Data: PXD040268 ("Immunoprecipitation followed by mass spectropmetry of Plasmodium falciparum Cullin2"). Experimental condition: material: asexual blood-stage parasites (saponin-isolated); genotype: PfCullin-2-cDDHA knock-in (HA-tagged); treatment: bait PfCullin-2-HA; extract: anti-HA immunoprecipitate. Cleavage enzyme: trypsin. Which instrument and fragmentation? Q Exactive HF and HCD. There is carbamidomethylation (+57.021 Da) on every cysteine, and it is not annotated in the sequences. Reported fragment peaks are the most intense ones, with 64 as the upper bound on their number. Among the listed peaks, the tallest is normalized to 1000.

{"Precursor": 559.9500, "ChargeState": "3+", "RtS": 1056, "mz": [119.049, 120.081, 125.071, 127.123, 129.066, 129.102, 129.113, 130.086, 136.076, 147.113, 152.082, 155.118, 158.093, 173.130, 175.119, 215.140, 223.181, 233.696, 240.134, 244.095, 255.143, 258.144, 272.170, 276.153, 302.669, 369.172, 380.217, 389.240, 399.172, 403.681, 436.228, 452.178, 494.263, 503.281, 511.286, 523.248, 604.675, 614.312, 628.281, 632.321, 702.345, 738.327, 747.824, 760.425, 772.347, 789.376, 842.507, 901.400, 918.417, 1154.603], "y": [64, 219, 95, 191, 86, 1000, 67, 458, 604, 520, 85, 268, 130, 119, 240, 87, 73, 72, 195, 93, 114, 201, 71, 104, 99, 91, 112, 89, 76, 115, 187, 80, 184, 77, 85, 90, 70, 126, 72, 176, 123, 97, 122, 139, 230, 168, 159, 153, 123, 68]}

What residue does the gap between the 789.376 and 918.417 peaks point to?
Gap 129.041: glutamate (E), residue mass 129.043.

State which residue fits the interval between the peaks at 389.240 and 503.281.
Peak-to-peak difference 114.041; matches asparagine (N), residue mass 114.043.

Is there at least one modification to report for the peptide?
Yes, an acetaldehyde adduct on the N-terminus.

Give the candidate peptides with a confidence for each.
1. (+26)-KLENYDEKENLEK (90%)

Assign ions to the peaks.
127.123 = a1, 129.102 = y1-H2O, 130.086 = y1-NH3, 136.076 = Y immonium, 147.113 = y1, 155.118 = b1, 244.095 = int. EN, 258.144 = y2-H2O, 276.153 = y2, 380.217 = b3-NH3, 389.240 = y3, 436.228 = y7-H2O++, 494.263 = b4-NH3, 503.281 = y4, 511.286 = b4, 614.312 = y5-H2O, 632.321 = y5, 760.425 = y6, 772.347 = b6-NH3, 789.376 = b6, 901.400 = b7-NH3, 918.417 = b7